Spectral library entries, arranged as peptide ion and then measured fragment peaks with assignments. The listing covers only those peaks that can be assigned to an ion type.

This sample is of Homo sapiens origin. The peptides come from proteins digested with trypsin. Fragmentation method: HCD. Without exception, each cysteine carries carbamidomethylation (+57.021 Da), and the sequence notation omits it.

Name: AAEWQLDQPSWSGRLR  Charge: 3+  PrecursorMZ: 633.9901
115.087 231 a2
143.082 304 b2
159.092 351 imm. W
175.119 111 y1
201.088 41 internal-AE
272.125 124 b3
315.146 111 internal-WQ
357.176 48 internal-QLD
458.205 44 b4
479.766 276 y8^2+
484.301 38 y4-NH3
534.790 246 y9-H2O^2+
535.284 602 y9-NH3^2+
543.795 999 y9^2+
571.333 88 y5-NH3
601.309 270 y10^2+
657.851 462 y11^2+
712.875 106 y12-H2O^2+
713.369 310 y12-NH3^2+
721.881 292 y12^2+
757.412 38 y6-NH3
814.920 300 y13^2+
870.438 53 y14-H2O^2+
879.443 90 y14^2+
941.498 139 y8-NH3
958.528 62 y8
How sure: very high

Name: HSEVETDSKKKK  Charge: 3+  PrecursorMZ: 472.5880
102.055 133 imm. E
110.072 719 imm. H
129.103 999 y1-H2O
130.087 157 y1-NH3
147.113 252 y1
189.087 50 internal-SE-CO
216.134 43 internal-SK
217.082 132 internal-SE
225.099 167 b2
257.197 172 y2-H2O
275.208 90 y2
300.714 157 y5-H2O^2+
309.719 350 y5^2+
354.141 42 b3
403.303 35 y3
408.752 77 y7-H2O^2+
417.756 91 y7^2+
425.216 87 a4
453.210 184 b4
466.585 555 precursor-H2O^3+
571.278 46 b10^2+
582.253 145 b5
630.843 106 y11-H2O^2+
635.327 139 b11^2+
639.851 218 y11^2+
665.289 80 b6-H2O
733.458 91 y6
798.329 152 b7
834.502 110 y7
How sure: very high